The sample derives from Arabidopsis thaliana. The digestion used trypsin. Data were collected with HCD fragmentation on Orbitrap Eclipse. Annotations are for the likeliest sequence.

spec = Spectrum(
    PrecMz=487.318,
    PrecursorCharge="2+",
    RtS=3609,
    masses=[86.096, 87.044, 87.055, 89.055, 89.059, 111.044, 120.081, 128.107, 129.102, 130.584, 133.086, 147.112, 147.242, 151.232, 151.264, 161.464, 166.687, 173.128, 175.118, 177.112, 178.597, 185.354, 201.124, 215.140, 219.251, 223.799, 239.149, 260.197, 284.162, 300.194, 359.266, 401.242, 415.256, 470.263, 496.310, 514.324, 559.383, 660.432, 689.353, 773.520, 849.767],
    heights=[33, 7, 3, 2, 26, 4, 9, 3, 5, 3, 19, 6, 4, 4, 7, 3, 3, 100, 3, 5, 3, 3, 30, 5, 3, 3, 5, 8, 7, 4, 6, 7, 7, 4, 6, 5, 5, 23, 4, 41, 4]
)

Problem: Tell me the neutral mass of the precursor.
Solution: Multiplying (m/z − 1.00728) by 2 gives a neutral mass of 972.621 Da.

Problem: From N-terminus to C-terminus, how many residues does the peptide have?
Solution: The peptide is 9 residues long.

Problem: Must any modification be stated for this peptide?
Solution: None to report.

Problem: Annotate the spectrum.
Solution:
| m/z | ion |
|---|---|
| 147.112 | y1 +K |
| 260.197 | y2 +L |
| 359.266 | y3 +V |
| 559.383 | y5 +SI |
| 660.432 | y6 +T |
| 773.520 | y7 +L |
| 201.124 | b2 +SI |
| 415.256 | b4 +LT |
| 129.102 | y1-H2O |
| 173.128 | a2 |
| 215.140 | int LT |
| 300.194 | int SIV |
| 401.242 | int TSIV |
| 86.096 | Imm-L/I |

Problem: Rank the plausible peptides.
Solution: {"SILTSIVLK": "99%"}

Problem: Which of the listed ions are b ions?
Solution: b2 and b4.

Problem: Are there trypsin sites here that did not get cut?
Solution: None were missed.